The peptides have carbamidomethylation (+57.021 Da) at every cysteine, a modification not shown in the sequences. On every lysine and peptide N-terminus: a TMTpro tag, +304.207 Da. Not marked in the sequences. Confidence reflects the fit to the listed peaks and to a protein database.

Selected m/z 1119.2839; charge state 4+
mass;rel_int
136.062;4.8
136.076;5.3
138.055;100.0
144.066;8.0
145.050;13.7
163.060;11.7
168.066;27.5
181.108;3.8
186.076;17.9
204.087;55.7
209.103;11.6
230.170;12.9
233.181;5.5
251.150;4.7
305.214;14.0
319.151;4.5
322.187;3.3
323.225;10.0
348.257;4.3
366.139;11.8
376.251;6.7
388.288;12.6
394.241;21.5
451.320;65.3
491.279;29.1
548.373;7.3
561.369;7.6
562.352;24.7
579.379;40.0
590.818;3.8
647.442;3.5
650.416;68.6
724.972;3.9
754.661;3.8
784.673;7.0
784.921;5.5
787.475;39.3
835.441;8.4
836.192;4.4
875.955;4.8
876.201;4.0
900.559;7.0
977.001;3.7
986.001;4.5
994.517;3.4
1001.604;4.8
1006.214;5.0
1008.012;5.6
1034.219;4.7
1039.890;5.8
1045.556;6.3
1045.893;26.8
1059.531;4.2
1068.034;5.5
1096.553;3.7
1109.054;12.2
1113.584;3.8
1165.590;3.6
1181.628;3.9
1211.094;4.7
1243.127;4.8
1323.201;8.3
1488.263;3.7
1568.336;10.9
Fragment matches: no ion series assigned
Likeliest peptide: not identified
Measured neutral mass: 4473.106 Da

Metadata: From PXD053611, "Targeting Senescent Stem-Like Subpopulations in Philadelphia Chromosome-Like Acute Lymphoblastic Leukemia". organism=Mus musculus. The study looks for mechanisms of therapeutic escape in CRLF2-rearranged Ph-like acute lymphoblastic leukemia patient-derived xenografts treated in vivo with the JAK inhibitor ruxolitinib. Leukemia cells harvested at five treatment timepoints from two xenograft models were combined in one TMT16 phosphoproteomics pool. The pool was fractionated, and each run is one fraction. Experimental condition: run type: fraction series; material: leukemia cells from xenograft; health: CRLF2-rearranged Ph-like B-cell acute lymphoblastic leukemia; treatment: ruxolitinib in vivo; extract: TiO2 phosphopeptide enrichment; mixed channels: ruxolitinib 0, 3, 7, 28, 56 days in two xenograft models; fraction: 16. The enzyme used for digestion was trypsin. Precursors were fragmented using HCD; instrument: Q Exactive HF.